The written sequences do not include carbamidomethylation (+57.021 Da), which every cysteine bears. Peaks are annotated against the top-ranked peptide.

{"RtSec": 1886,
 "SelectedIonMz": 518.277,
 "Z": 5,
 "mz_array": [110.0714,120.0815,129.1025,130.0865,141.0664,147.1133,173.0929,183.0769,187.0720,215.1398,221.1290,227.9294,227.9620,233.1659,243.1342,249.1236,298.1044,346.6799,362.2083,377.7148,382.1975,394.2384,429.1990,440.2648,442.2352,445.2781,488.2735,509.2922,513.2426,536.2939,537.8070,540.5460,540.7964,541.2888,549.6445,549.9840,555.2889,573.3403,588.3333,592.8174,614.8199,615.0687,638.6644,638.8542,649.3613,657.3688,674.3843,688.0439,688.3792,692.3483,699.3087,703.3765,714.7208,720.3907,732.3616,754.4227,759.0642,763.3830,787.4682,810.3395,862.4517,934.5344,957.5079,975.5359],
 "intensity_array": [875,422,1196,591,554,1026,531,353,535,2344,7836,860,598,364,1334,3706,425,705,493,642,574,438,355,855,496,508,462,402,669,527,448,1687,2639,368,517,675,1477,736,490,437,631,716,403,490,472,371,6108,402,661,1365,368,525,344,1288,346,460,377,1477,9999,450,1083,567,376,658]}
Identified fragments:
  147.1133 y1
  440.2648 y4
  555.2889 y5
  692.3483 y6
  346.6799 y6^2
  763.3830 y7
  382.1975 y7^2
  862.4517 y8
  975.5359 y9
  488.2735 y9^2
  537.8070 y10^2
  588.3333 y11^2
  638.8542 y12^2
  703.3765 y13^2
  549.6445 y15^3
  688.0439 y19^3
  720.3907 y20^3
  243.1342 b2
  429.1990 b4
  129.1025 y1-18
  130.0865 y1-17
  215.1398 a2
  513.2426 int(PSGRD)
  110.0714 H immonium
  549.9840 y15^3 iso1
  688.3792 y19^3 iso1
Hits:
- IEADPSGRDLKETTVLVAHDGHVK, secure
Modifications: none
Formula: C111H183N33O38
Calculated monoisotopic mass: 2586.3402 Da
Intensity explained: 32%
Cleavages seen: 15 of 23
Source protein: Versican core protein (Vcan, A0AAX6SQT9)
Residues: 69-92
Observed mass: 2586.349 Da
Residues whose order the peaks leave open: I1-E2, A3-D4, S6-D9, L10-K11, G21-V23
Likely also present: TFITQQGIK [z=2] - b2 249.1236, b3 362.2083, y4 445.2781, y5 573.3403, y6 674.3843, y7 787.4682, y8 934.5344

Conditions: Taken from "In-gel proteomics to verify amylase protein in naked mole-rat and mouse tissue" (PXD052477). Species listed for the study: Mus musculus and Heterocephalus glaber. The sample: extract: in-gel tryptic digest. Cleavage enzyme: trypsin. Precursors were fragmented using HCD; instrument: Orbitrap Exploris 480.